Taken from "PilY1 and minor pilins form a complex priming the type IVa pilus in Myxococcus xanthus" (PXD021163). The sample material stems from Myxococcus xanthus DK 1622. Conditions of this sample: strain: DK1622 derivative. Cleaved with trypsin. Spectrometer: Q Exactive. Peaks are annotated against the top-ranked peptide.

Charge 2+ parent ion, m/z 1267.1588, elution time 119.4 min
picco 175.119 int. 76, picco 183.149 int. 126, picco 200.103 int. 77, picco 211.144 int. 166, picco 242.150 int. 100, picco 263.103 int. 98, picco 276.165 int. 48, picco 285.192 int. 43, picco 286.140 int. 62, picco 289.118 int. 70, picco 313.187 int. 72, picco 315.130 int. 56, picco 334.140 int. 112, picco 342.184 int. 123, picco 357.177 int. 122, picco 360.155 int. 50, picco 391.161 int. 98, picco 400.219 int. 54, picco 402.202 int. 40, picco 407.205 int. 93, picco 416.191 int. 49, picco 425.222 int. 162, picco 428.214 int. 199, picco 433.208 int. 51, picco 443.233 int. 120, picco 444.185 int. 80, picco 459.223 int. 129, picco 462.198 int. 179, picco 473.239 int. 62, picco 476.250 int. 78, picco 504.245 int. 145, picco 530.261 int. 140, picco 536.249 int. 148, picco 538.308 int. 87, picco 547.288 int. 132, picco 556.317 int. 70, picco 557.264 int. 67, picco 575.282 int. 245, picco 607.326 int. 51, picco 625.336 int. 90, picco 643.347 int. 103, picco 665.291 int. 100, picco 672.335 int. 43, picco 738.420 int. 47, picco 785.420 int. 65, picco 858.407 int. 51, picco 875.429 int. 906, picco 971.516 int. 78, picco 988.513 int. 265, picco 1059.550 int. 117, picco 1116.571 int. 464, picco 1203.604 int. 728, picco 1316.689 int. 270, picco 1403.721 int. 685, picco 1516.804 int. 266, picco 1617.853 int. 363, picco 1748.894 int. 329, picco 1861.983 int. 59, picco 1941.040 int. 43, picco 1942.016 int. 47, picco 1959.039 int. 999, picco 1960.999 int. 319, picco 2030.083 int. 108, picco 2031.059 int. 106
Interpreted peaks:
| m/z | ion |
|---|---|
| 1959.039 | y18 |
| 875.429 | y7 |
| 1203.604 | y11 |
| 1403.721 | y13 |
| 1116.571 | y10 |
| 1617.853 | y15 |
| 1748.894 | y16 |
| 1316.689 | y12 |
| 1516.804 | y14 |
| 988.513 | y8 |
| 575.282 | b6 |
| 211.144 | int PI |
| 536.249 | y4 |
| 504.245 | b5 |
| 547.288 | a6 |
| 183.149 | int PI-CO |
| 342.184 | int PIM |
| 357.177 | int DIGA |
| 443.233 | int PIMT |
| 1059.550 | y9 |
| 2030.083 | y19 |
| 643.347 | int PIMTLS |
| 242.150 | int IGA |
| 665.291 | y5 |
| 263.103 | b2 |
| 407.205 | y3 |
| 476.250 | a5 |
| 200.103 | int GAA |
| 175.119 | y1 |
| 313.187 | int IGAA |
| 556.317 | int PIMTL |
| 785.420 | b8 |
| 286.140 | int DIG |
| 1861.983 | y17 |
| 433.208 | b4 |
| 858.407 | y7-NH3 |
| 276.165 | y2 |
| 1942.016 | y18-NH3 |
| 672.335 | b7 |
ID: FDIGAAPIMTLSLSGALPIEEMTR
How sure: near certain, 99%
Modifications: none
Formula: C112H185N27O35S2
Matched intensity: 77%
Bonds covered: 20 of 23
Organism: Myxococcus xanthus
Stretches of unproven order: F1-D2, I3-G4, P18-I19